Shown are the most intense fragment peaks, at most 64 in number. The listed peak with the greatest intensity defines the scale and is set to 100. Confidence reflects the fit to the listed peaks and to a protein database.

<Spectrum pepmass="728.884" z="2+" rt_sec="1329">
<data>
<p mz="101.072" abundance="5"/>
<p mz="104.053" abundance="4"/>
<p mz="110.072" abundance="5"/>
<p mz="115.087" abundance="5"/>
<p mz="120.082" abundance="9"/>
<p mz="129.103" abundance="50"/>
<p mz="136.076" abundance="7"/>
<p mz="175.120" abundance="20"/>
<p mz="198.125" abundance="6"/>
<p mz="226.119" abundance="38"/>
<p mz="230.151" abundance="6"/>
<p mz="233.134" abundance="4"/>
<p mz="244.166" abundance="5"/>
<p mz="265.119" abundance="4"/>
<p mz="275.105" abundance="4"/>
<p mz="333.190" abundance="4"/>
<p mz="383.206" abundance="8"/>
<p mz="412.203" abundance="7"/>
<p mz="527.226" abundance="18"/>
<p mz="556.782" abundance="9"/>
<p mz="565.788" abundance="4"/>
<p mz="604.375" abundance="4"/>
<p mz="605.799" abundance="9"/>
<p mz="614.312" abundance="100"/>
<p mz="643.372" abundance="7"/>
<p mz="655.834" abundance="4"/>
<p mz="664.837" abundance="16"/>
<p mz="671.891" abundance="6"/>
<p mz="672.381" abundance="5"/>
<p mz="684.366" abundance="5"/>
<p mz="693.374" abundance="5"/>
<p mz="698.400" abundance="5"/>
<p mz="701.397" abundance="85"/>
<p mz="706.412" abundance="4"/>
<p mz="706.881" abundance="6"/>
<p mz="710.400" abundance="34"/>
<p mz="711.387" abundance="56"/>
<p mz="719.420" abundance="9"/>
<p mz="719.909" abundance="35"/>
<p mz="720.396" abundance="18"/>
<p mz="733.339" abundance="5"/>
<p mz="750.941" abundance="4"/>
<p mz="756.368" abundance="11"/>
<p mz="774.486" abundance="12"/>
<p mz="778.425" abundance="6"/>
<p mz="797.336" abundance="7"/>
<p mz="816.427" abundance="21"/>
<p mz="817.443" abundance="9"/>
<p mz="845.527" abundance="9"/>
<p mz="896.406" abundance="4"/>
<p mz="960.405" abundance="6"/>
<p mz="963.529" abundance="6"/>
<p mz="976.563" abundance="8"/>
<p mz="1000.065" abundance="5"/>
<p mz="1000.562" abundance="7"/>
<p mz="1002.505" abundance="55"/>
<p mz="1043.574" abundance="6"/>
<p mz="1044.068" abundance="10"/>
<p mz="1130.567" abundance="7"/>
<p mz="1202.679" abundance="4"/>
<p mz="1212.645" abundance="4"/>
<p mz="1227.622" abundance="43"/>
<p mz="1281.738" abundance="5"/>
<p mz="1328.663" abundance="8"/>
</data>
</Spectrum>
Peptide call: KTPQWDPSALTGR
Assignment confidence: 99%
Alternatives: none in contention
Formula: C64H101N19O20; Theoretical neutral mass: 1455.7470 Da; Backbone bonds with an ion: 8 of 12; Species: Acididesulfobacillus acetoxydans; Precursor neutral mass: 1455.753 Da; Termini: one end was not made by the enzyme; Stretches of unproven order: P7-L10, T11-G12
Interpreted peaks: 614.312 y11(2+) | 701.397 y7 | 1002.505 y9 | 1227.622 y11 | 226.119 PQ internal | 816.427 y8 | 175.120 y1 | 527.226 PQWD internal | 664.837 y12(2+) | 756.368 b6 | 605.799 y11-NH3(2+) | 556.782 y10-H2O(2+) | 1328.663 y12 | 1130.567 y10 | 412.203 PQW internal | 230.151 b2 | 198.125 PQ-CO internal | 101.072 Imm-Q | 684.366 y7-NH3 | 655.834 y12-H2O(2+) | 565.788 y10(2+) | 333.190 y3

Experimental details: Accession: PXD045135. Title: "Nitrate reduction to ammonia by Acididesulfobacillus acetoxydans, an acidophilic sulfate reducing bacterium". The sample material stems from Acididesulfobacillus acetoxydans. The sample: strain: DSM 29876; material: cells; medium: anoxic basal medium with glycerol and yeast extract; time: mid-exponential phase; treatment: sulfate as electron acceptor (20 mM sulfate). Proteins were proteolysed with trypsin. The instrument was Orbitrap Exploris 480, and the fragmentation method was HCD.